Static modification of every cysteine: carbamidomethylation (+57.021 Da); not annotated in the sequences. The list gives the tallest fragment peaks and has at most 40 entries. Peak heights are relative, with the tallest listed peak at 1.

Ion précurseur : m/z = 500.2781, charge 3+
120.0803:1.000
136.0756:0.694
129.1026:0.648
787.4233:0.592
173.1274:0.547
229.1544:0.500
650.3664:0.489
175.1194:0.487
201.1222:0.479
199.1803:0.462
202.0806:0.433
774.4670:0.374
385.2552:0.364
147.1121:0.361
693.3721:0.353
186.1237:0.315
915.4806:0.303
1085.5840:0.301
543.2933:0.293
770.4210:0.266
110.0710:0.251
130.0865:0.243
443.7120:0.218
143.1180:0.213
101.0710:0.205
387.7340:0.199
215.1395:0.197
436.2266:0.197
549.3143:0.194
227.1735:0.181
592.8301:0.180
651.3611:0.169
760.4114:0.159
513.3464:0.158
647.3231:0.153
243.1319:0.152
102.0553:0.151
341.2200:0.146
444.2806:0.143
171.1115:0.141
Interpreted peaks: y1 +R at 175.1194 | y3 +NF at 436.2266 | y4 +L at 549.3143 | y5 +T at 650.3664 | y6 +H at 787.4233 | y7 +Q at 915.4806 | y9 +GL at 1085.5840 | y9^2+ at 543.2933 | y10^2+ +V at 592.8301 | y12^2+ +SN at 693.3721 | b2 +IS at 201.1222 | a2 at 173.1274 | int. GL-CO at 143.1180 | int. GL at 171.1115 | int. SN at 202.0806 | int. TL at 215.1395 | immonium Q at 101.0710 | immonium H at 110.0710 | immonium F at 120.0803
Putative peptide: ISNVGLQHTLNFR (very high, 99%)
Chemical formula: C66H107N21O19
Calculated monoisotopic mass: 1497.8052 Da
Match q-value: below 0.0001

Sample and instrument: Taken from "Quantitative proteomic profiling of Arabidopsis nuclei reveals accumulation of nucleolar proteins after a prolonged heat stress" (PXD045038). The sample comes from Arabidopsis thaliana. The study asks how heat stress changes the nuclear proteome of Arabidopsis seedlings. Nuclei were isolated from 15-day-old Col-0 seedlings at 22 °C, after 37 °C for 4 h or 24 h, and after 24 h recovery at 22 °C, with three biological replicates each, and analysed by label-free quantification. Experimental condition: strain: Col-0; material: seedling nuclei; time: 15-day-old seedlings; medium: MS medium with 1% sucrose; extract: nuclear protein extract. Proteolysis was carried out with trypsin. Spectra from Q Exactive Plus.